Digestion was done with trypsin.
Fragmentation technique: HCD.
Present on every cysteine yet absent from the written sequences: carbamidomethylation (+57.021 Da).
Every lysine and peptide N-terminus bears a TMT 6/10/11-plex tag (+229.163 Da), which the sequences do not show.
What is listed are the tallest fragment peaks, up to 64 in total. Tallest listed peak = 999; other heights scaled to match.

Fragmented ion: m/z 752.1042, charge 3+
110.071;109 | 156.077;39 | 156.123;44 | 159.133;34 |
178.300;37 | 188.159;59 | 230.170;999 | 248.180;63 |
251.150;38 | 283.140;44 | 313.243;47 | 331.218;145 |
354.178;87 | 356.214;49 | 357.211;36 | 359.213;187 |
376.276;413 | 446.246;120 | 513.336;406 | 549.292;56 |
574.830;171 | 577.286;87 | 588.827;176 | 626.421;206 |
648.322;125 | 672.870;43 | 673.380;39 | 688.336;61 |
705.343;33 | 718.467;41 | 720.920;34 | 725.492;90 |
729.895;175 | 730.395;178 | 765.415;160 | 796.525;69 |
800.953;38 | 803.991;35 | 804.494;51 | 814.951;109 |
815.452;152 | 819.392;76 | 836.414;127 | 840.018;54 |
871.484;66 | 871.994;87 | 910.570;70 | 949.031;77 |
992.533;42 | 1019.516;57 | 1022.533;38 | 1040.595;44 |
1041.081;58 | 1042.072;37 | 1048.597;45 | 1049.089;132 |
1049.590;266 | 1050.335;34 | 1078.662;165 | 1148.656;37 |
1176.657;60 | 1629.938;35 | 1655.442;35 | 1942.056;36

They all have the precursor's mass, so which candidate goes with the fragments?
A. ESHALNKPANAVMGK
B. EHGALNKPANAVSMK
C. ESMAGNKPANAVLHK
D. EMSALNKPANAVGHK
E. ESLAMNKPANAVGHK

C, that is, ESMAGNKPANAVLHK. The number of matched b and y ions is 3 for A, 2 for B, 22 for C, 7 for D and 5 for E.

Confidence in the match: 0.99
Fragment annotation: H immonium 110.071; whole tag 230.170; internal LH 251.150; internal PAN 283.140; a1 331.218; internal PANA 354.178; b1 359.213; y1 376.276; b2 446.246; y2 513.336; a3 549.292; b3 577.286; b7 2+ 588.827; y3 626.421; b4 648.322; b9 2+ 672.870; b5 705.343; y9 2+ 718.467; y4 725.492; b10 2+ 729.895; b10 2+ 13C 730.395; b11 2+ 765.415; y5 796.525; y11 2+ 803.991; y11 2+ 13C 804.494; b12 2+ 814.951; b12 2+ 13C 815.452; b6 819.392; b13 2+ 871.484; y6 910.570; y8 1078.662; a7 1148.656; b7 1176.657